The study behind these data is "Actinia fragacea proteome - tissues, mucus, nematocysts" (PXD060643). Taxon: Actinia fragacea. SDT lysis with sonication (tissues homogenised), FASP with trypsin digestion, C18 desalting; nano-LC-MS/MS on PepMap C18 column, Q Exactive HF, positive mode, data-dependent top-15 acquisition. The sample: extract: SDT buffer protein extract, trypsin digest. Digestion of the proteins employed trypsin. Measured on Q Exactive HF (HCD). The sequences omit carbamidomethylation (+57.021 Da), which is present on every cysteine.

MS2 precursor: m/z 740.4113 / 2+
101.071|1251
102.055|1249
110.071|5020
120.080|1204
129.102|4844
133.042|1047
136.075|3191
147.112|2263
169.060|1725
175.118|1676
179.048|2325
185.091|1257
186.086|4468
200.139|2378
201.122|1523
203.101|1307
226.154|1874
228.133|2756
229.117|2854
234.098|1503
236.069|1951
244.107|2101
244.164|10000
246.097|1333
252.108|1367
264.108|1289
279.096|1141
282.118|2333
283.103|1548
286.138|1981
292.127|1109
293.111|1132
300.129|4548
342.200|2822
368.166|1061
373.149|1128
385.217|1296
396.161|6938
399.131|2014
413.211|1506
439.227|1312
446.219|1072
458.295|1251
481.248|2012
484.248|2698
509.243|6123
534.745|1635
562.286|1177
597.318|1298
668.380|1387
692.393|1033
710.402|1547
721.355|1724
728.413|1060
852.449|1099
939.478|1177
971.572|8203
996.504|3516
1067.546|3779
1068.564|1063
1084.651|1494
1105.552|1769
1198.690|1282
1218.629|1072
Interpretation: GSHNLPTTTITLPK - high, 99%
Mods: none; Formula: C65H110N18O21; Calculated monoisotopic mass: 1478.8093 Da; Share of listed intensity explained: 43%; Backbone bonds with an ion: 8 of 13; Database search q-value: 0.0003; Protein match: Ganglioside GM2 activator-like (LOC116307943, A0A6P8J8N3); Residues: 122-135; Neutral mass: 1478.808 Da; Specificity: one end was not made by the enzyme; Order not fixed by the main ion series: G1-S2, P6-I10
Interpreted peaks: 244.16: y2, 971.57: y9, 396.16: b4, 509.24: b5, 110.07: immonium H, 129.10: y1-H2O, 282.12: b3, 147.11: y1, 481.25: a5, 226.15: y2-H2O, 1105.55: b11-H2O, 1084.65: y10, 668.38: y12++, 264.11: b3-H2O, 1198.69: y11, 458.30: y4, 562.29: b11++, 446.22: b9-H2O++, 368.17: a4